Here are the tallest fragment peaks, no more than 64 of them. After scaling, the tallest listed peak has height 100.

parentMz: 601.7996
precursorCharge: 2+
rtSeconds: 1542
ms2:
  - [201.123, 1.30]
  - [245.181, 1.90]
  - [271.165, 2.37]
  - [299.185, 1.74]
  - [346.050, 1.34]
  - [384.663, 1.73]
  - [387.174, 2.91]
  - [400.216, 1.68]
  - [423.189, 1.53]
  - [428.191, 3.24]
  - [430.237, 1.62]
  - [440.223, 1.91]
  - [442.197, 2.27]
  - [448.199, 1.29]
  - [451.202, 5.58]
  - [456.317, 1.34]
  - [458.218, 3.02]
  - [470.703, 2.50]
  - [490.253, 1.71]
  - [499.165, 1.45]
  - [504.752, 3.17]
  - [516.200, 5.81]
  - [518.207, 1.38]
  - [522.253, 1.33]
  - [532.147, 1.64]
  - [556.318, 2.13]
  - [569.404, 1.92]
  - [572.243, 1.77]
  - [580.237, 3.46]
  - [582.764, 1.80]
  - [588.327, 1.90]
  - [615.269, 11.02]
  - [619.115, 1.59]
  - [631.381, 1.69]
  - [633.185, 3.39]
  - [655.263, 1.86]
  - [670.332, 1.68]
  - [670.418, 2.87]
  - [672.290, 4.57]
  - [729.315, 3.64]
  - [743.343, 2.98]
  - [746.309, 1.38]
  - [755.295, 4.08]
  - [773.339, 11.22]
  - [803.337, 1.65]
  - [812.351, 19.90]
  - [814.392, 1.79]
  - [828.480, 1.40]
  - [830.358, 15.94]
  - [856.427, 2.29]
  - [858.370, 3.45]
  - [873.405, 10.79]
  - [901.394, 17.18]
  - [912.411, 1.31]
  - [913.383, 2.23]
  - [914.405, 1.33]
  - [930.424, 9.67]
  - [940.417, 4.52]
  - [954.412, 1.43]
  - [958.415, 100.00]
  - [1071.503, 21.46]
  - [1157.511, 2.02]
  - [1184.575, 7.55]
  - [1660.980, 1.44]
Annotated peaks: 245.181 (y2 +LL), 588.327 (y7), 516.200 (b4), 615.269 (b5 +V), 672.290 (b6 +G), 773.339 (b7 +T), 387.174 (b7++), 830.358 (b8 +G), 901.394 (b9 +A), 451.202 (b9++), 958.415 (b10 +G), 1071.503 (b11 +L), 655.263 (b6-NH3), 812.351 (b8-H2O), 442.197 (b9-H2O++), 940.417 (b10-H2O), 470.703 (b10-H2O++), 873.405 (a9), 930.424 (a10)
Ranking:
1) REDDVGTGAGLL - 0.99
Monoisotopic mass: 1201.5939 Da; Precursor mass error: -7.7 ppm; Explained intensity: 72%; Bond coverage: 8 of 11; Source protein: T-complex protein 1 subunit gamma (CCT3, P49368)

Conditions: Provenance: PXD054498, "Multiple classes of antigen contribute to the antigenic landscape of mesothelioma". Biological source: Homo sapiens. Experimental condition: material: pleural effusion cells; clinical group: epithelioid malignant pleural mesothelioma; extract: HLA class I peptides (W6/32 immunoprecipitation). Measurement was carried out with no protease digestion. The instrument was Bruker Daltonics timsTOF series.